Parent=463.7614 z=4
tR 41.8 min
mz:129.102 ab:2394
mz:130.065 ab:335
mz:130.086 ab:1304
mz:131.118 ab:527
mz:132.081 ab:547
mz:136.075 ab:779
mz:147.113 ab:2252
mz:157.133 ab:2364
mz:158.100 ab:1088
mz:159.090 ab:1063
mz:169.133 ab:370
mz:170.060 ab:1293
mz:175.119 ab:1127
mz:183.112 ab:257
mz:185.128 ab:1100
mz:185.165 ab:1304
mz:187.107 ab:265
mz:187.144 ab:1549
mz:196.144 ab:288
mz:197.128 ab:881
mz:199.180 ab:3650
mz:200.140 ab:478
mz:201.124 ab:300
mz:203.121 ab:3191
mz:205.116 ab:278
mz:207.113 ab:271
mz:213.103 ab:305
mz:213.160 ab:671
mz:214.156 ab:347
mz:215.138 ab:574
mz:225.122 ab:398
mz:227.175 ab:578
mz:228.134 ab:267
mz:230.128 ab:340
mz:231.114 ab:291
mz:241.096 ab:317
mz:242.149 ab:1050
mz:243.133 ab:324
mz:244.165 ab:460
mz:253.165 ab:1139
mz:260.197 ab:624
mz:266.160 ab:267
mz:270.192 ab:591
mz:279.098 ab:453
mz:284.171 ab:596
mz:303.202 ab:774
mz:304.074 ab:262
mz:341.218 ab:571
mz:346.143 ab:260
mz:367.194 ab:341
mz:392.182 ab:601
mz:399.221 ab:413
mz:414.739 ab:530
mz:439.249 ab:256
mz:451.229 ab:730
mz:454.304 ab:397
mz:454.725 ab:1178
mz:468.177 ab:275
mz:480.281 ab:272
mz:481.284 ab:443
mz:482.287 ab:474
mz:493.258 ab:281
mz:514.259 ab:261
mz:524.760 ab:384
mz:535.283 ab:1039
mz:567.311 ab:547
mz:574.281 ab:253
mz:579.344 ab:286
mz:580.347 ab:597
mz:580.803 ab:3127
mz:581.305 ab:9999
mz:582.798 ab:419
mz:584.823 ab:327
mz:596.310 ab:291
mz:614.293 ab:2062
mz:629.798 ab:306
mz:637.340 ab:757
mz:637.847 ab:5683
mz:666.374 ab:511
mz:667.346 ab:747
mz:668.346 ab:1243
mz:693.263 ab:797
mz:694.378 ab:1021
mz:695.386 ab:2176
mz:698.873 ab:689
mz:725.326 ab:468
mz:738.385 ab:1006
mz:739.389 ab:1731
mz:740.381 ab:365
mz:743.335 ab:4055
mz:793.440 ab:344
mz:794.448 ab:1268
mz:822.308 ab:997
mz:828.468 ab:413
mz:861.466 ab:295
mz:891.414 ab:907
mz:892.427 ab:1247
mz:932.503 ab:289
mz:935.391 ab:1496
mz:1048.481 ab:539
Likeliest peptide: QLTIEVVHADGSKDVIK [90%]
Molecular formula: C81H138N22O27; Error: +3.4 ppm; Explained intensity: 13%; Bond coverage: 8 of 16
Identified fragments: 129.102 [y1-18] | 130.086 [y1-17] | 147.113 [y1] | 214.156 [a2] | 225.122 [b2-17] | 242.149 [b2] | 260.197 [y2] | 439.249 [b4-17] | 535.283 [y10^2] | 567.311 [b5-18] | 584.823 [y11^2] | 666.374 [b6-18] | 698.873 [y13^2] | 861.466 [y8] | 932.503 [y9]

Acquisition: The sample was taken from Maribacter sp. MAR_2009_72. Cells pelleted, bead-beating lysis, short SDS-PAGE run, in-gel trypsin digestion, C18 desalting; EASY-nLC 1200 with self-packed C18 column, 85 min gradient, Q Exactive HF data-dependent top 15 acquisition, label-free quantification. Sample details: strain: MAR_2009_72 (DSM 29384); material: cells; medium: HaHa_100V with 0.3 g/L casamino acids; treatment: galactose; dose: 2 g/L; time: harvest at OD600 0.25. Proteins were digested with trypsin. Recorded with HCD fragmentation (instrument: Q Exactive HF).